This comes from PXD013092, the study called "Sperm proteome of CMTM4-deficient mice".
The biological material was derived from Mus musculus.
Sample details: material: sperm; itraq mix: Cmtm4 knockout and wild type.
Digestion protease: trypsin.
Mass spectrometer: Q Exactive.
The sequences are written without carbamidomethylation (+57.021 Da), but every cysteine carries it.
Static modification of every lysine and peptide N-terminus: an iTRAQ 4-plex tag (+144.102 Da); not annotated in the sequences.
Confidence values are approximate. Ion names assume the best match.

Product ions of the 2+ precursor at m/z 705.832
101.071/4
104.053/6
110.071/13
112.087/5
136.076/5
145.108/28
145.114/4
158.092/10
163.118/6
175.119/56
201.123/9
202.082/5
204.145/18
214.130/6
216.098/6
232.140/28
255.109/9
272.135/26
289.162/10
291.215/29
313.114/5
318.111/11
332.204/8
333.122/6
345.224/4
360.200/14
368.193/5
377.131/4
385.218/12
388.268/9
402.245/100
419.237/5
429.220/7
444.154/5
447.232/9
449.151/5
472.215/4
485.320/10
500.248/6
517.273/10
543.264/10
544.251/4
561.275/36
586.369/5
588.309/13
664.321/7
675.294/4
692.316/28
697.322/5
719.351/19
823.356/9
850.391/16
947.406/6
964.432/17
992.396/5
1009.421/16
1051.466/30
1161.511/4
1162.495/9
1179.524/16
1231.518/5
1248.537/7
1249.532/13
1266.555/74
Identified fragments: 175.119 = y(1) | 289.162 = y(2) | 402.245 = y(3) | 517.273 = y(4) | 588.309 = y(5) | 719.351 = y(6) | 850.391 = y(7) | 964.432 = y(8) | 1051.466 = y(9) | 1179.524 = y(10) | 232.140 = b(1) | 360.200 = b(2) | 447.232 = b(3) | 561.275 = b(4) | 692.316 = b(5) | 823.356 = b(6) | 1009.421 = b(8) | 158.092 = y(1)-NH3 | 272.135 = y(2)-NH3 | 385.218 = y(3)-NH3 | 500.248 = y(4)-NH3 | 947.406 = y(8)-NH3 | 1161.511 = y(10)-H2O | 1162.495 = y(10)-NH3 | 429.220 = b(3)-H2O | 543.264 = b(4)-H2O | 544.251 = b(4)-NH3 | 675.294 = b(5)-NH3 | 992.396 = b(8)-NH3 | 204.145 = a(1) | 332.204 = a(2) | 419.237 = a(3) | 664.321 = a(5) | 697.322 = precursor-NH3²⁺ | 202.082 = internal SN | 216.098 = internal QS | 318.111 = internal MAD | 333.122 = internal SNM | 377.131 = internal NMM | 449.151 = internal MMAD | 101.071 = imm. Q | 104.053 = imm. M | 112.087 = imm. R-NH3 | 145.108 = cleaved tag
Matches:
1) SQSNMMADINR 0.99
Modified residues: only the fixed ones
Molecular formula: C52[13C]3H95N18[15N]O20S2
Share of listed intensity explained: 74%
Backbone bonds with an ion: 10 of 10
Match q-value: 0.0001
Organism: Mus musculus
Observed mass: 1409.649 Da